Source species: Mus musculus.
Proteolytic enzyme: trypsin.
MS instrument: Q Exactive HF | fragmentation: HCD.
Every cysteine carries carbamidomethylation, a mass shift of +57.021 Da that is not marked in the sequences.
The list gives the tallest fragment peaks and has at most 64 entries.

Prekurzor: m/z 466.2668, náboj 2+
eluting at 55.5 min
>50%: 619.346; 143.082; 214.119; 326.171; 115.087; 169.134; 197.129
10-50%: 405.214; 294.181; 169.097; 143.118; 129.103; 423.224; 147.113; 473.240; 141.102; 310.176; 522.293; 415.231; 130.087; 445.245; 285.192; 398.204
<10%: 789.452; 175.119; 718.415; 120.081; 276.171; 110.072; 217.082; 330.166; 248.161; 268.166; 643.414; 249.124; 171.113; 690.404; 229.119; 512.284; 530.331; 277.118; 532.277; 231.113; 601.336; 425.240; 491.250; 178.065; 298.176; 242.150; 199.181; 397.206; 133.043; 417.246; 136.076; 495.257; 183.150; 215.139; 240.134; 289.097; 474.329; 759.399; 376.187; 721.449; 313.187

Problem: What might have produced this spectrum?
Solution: AAAVPVEFK
Conf.: 0.99

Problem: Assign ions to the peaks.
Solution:
115.087 a2
120.081 immonium F
129.103 y1-H2O
130.087 y1-NH3
143.082 b2
143.118 AV-CO internal
147.113 y1
169.134 VP-CO internal
171.113 AV internal
197.129 VP internal
214.119 b3
229.119 VE internal
242.150 AAV internal
249.124 EF-CO internal
268.166 AVP internal
276.171 y2-H2O
277.118 EF internal
285.192 a4
294.181 y2
310.176 y5^2
313.187 b4
326.171 PVE internal
376.187 VEF internal
405.214 y3-H2O
423.224 y3
425.240 VPVE internal
473.240 PVEF internal
522.293 y4
601.336 y5-H2O
619.346 y5
718.415 y6
789.452 y7

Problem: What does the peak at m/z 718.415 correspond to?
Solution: The peak at m/z 718.415 belongs to y6, i.e. the last 6 residues (VPVEFK), charge 1+.

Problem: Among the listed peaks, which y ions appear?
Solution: y1, y2, y3, y4, y5, y6 and y7.